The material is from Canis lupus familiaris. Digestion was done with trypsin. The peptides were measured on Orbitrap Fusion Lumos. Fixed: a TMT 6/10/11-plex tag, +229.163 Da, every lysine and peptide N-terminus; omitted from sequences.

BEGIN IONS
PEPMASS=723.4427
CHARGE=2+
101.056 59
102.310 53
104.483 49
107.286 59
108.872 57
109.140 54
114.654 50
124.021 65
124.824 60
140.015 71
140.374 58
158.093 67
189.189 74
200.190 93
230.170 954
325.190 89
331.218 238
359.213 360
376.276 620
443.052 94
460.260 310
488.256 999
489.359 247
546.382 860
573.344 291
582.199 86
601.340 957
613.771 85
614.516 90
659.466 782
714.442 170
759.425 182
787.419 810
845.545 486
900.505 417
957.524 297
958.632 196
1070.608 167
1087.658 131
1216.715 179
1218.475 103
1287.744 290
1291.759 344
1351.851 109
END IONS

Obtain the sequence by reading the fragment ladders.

The precursor is at m/z 723.4427, its charge is 2+, and its neutral mass is 1444.871 Da.

y ladder, starting at 19.018 for water plus a proton, read from the C-terminus:
y1 376.276: +357.258 = K(+229.16)
y2 489.359: +113.083 = L/I
y3 546.382: +57.023 = G
y4 659.466: +113.084 = L/I
y5 845.545: +186.079 = W
y6 958.632: +113.087 = L/I
Final y -> MH+: 487.25 = maybe E + E, after taking off the terminal +229.16

Starting from a proton (1.007), the b series reads from the N-terminus:
b1 359.213: +358.206 = E with the terminal +229.16
b2 488.256: +129.043 = E
b3 601.340: +113.084 = L/I
b4 787.419: +186.079 = W
b5 900.505: +113.086 = L/I
b6 957.524: +57.019 = G
b7 1070.608: +113.084 = L/I
Subtract the last b ion from the whole peptide (MH+, less water): 357.26 = K(+229.16)

The peptide in the match is EEIWIGLK, at 1444.870 Da by calculation. Note that the steps do not separate L from I.

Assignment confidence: 0.99
Interpreted peaks: 230.170: cleaved tag; 331.218: a1+; 359.213: b1+; 376.276: y1+; 460.260: a2+; 488.256: b2+; 489.359: y2+; 546.382: y3+; 573.344: a3+; 601.340: b3+; 659.466: y4+; 714.442: precursor-H2O++; 759.425: a4+; 787.419: b4+; 845.545: y5+; 900.505: b5+; 957.524: b6+; 958.632: y6+; 1070.608: b7+